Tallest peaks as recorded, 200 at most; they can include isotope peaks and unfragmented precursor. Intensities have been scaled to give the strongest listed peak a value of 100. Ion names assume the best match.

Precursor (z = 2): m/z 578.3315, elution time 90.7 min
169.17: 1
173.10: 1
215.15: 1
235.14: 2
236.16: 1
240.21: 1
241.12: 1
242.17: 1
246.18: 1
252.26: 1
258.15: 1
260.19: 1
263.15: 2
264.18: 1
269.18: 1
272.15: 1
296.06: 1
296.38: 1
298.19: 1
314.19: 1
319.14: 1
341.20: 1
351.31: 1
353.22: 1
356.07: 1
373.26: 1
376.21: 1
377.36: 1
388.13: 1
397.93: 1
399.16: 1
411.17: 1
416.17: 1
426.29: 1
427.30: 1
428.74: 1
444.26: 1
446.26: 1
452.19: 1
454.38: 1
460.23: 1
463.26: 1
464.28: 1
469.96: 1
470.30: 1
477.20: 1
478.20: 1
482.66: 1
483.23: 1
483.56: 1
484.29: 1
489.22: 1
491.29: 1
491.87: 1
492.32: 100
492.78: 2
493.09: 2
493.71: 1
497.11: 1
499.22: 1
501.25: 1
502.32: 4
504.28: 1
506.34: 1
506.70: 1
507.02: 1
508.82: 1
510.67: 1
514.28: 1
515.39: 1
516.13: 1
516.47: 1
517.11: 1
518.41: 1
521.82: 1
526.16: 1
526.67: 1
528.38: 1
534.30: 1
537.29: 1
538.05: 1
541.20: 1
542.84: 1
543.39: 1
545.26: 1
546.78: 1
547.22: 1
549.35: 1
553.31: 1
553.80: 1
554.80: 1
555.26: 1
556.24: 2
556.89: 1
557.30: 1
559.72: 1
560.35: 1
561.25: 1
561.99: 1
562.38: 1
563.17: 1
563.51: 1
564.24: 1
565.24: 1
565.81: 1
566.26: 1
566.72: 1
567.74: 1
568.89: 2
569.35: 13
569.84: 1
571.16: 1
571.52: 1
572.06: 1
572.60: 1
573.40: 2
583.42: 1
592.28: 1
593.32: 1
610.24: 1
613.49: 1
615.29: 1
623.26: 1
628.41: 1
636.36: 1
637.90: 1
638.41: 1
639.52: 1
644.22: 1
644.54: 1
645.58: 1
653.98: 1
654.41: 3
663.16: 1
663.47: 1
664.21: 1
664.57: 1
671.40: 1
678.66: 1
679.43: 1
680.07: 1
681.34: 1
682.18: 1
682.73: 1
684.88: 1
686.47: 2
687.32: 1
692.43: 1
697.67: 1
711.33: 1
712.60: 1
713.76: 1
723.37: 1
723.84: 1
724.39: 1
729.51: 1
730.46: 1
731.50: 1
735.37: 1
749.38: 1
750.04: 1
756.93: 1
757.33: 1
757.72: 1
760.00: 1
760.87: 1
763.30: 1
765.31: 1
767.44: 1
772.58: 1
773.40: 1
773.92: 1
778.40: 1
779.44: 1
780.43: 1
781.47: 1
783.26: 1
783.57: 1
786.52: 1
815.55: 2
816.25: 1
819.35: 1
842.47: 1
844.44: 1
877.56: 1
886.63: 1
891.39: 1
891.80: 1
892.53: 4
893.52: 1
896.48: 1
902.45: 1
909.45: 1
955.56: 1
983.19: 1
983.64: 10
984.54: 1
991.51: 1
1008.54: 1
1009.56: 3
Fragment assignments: {"502.32": "y4+", "815.55": "y7+ +ELA", "983.64": "y9+ +PA", "492.32": "y9++", "654.41": "b7+", "1009.56": "b10+ +EIL", "556.24": "y5-NH3+", "569.35": "precursor-H2O++", "984.54": "y9+ isotope"}
ID: ATPAELAEILK (confidence 99%)
PTMs: none
Chemical formula: C52H90N12O17
Bonds covered: 4 of 10
Protein match: EamA domain-containing protein (AB1Y20_014532, A0AB34IEM2)
Neutral mass: 1154.648 Da
Stretches of unproven order: A1-T2, P3-A4, E5-A7, E8-L10

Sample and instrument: The biological source of the sample is Prymnesium parvum. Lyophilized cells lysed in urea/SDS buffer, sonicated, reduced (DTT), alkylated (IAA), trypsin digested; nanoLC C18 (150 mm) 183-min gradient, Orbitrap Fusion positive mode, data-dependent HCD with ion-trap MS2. Sample conditions: strain: 12B1; material: lyophilized cell pellet; extract: tryptic peptides (urea/SDS lysate). Protein cleavage by trypsin. Instrument: Orbitrap Fusion; fragmentation: CID. MS2 resolution: low (0.5 m/z tolerance).